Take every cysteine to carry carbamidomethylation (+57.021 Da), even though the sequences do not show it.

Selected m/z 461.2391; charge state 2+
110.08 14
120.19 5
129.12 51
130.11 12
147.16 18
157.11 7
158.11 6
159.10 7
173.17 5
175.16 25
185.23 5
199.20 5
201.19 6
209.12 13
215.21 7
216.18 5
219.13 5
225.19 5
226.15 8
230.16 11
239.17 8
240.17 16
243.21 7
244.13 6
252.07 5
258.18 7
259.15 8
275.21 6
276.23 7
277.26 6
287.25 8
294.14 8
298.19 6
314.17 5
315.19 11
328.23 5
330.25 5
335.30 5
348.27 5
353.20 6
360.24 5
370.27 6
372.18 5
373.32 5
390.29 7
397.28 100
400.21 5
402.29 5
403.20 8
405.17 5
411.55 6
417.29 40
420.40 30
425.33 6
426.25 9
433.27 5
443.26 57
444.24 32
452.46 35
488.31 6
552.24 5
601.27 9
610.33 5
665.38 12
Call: QKLEEM[+15.9949]K, probability 0.98
Modified residues: oxidation on M6; Formula: C38H68N10O14S; Precursor error: -0.1 ppm; Share of listed intensity explained: 36%; Bonds covered: 5 of 6; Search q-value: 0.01; Order not shown by the fragments: none
Matched peaks:
110.08 14 n/a
120.19 5 n/a
129.12 51 y_1-H2O
130.11 12 n/a
147.16 18 y_1
157.11 7 n/a
158.11 6 n/a
159.10 7 n/a
173.17 5 n/a
175.16 25 n/a
185.23 5 n/a
199.20 5 n/a
201.19 6 n/a
209.12 13 n/a
215.21 7 n/a
216.18 5 n/a
219.13 5 n/a
225.19 5 n/a
226.15 8 n/a
230.16 11 n/a
239.17 8 b_2-H2O
240.17 16 b_2-NH3
243.21 7 n/a
244.13 6 n/a
252.07 5 n/a
258.18 7 n/a
259.15 8 n/a
275.21 6 n/a
276.23 7 n/a
277.26 6 n/a
287.25 8 n/a
294.14 8 y_2
298.19 6 n/a
314.17 5 n/a
315.19 11 n/a
328.23 5 n/a
330.25 5 n/a
335.30 5 n/a
348.27 5 n/a
353.20 6 b_3-NH3
360.24 5 n/a
370.27 6 b_3
372.18 5 n/a
373.32 5 n/a
390.29 7 n/a
397.28 100 y_6++
400.21 5 n/a
402.29 5 n/a
403.20 8 n/a
405.17 5 y_3-H2O
411.55 6 n/a
417.29 40 n/a
420.40 30 n/a
425.33 6 n/a
426.25 9 n/a
433.27 5 n/a
443.26 57 n/a
444.24 32 n/a
452.46 35 precursor-H2O++
488.31 6 n/a
552.24 5 y_4
601.27 9 n/a
610.33 5 b_5-H2O
665.38 12 y_5

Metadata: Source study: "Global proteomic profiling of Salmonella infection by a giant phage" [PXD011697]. The sample was sourced from Salmonella phage SPN3US. The sample: material: cells; medium: M9CA medium with glucose. The enzyme used for digestion was trypsin. Which instrument? Orbitrap Fusion Lumos. Expect fragment mass errors of up to 0.5 m/z.